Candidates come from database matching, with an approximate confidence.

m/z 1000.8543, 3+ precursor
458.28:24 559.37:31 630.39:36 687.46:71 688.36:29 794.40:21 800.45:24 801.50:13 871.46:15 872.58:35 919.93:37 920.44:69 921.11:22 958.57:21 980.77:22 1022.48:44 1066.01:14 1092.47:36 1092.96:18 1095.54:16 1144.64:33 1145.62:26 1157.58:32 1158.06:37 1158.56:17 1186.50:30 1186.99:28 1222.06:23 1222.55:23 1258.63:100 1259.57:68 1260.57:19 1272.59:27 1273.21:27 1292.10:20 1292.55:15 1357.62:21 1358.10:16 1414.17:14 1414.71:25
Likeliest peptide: (+304.21)-ELSC(+57.02)PFGYPDLTTAWSALGATGLLR
Probability correct: 0.90
Close rivals: none
Chemical formula: C130[13C]7H211N31[15N]2O40S
Calculated mass: 2999.5387 Da
Bond coverage: 13 of 24
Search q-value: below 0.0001
Neutral mass: 2999.541 Da
Fragment annotation: y4 at 458.28 | y5 at 559.37 | y6 at 630.39 | y7 at 687.46 | y7 M+1 at 688.36 | b4 at 794.40 | y8 at 800.45 | y8 M+1 at 801.50 | y9 at 871.46 | b14-H2O++ at 919.93 | y10 at 958.57 | b15++ at 1022.48 | b16++ at 1066.01 | b7 at 1095.54 | y11 at 1144.64 | y11 M+1 at 1145.62 | b18++ at 1158.06 | b19++ at 1186.50 | b20++ at 1222.06 | b8 at 1258.63 | b8 M+1 at 1259.57 | b21++ at 1272.59 | b22-H2O++ or b22-NH3++ at 1292.10 | b23++ at 1357.62 | b24++ at 1414.17

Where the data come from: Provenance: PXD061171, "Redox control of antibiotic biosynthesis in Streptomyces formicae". The origin of the sample is Streptomyces formicae. Conditions of this sample: material: whole-cell biomass; medium: SFM agar; time: 5 days growth. The enzyme used for digestion was trypsin. Instrument: Orbitrap Eclipse, CID. Fragment masses are of low resolution, good to about 0.5 m/z.